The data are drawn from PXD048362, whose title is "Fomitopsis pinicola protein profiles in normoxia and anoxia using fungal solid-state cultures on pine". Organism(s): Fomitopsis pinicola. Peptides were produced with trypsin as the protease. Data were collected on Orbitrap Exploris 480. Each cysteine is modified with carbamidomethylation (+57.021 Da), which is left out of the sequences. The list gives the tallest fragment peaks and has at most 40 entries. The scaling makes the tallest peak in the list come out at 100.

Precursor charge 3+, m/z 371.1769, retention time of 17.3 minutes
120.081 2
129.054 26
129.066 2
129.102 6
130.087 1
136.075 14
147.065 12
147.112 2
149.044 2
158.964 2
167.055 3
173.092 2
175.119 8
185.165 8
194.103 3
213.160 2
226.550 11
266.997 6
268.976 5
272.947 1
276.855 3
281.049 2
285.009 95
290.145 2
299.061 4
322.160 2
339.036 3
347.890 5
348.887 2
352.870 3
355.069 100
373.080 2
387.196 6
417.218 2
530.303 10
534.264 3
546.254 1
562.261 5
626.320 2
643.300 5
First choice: FREEYPDR
Match confidence: 0.90
Close rivals: nothing close
Chemical formula: C49H70N14O16 | Mass error: -0.5 ppm | Cleavages seen: 4 of 7 | Precursor neutral mass: 1110.509 Da | Residues the ladder does not order: F1-E4
Interpreted peaks:
* 136.075 = imm Y
* 175.119 = y1
* 387.196 = y3
* 562.261 = b4
* 534.264 = a4
* 194.103 = y3++
* 120.081 = imm F
* 290.145 = y2